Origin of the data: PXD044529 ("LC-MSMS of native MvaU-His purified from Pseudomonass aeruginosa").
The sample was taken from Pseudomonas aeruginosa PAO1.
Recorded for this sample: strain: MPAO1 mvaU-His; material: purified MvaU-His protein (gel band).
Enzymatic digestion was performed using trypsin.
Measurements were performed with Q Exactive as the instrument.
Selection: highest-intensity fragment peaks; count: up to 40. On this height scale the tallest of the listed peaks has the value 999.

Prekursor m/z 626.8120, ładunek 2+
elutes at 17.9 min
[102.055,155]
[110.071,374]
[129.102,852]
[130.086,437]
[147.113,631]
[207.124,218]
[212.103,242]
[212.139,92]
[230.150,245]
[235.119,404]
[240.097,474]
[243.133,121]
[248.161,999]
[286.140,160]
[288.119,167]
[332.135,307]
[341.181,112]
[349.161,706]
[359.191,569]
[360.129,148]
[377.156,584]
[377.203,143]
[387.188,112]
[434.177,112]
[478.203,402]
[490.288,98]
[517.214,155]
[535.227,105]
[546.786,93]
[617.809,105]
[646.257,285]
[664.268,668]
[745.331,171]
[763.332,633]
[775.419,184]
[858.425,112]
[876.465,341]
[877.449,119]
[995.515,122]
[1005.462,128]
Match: (+27.99)-NPHTGEVIETK 90%
Modified residues: formylation on the N-terminus
Chemical formula: C53H85N15O20
Calculated monoisotopic mass: 1251.6095 Da
Error: -0.1 ppm
Matched intensity: 93%
Bonds covered: 9 of 10
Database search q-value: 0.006
Organism: Pseudomonas aeruginosa
Observed mass: 1251.609 Da
Residues whose order the peaks leave open: N1-P2
Explained peaks: 102.06: immonium E, 110.07: immonium H, 129.10: y1-H2O, 130.09: y1-NH3, 147.11: y1, 207.12: internal-PH-CO, 212.10: a2, 230.15: y2-H2O, 235.12: internal-PH, 240.10: b2, 243.13: internal-IE, 248.16: y2, 286.14: internal-GEV, 288.12: internal-TGE, 349.16: a3, 359.19: y3-H2O, 360.13: b3-NH3, 377.16: b3, 377.20: y3, 387.19: internal-TGEV, 478.20: b4, 490.29: y4, 517.21: b5-H2O, 535.23: b5, 546.79: y10-H2O(2+), 617.81: prec-H2O(2+), 646.26: b6-H2O, 664.27: b6, 745.33: b7-H2O, 763.33: b7, 775.42: y7, 876.47: y8, 995.52: y9-H2O, 1005.46: b9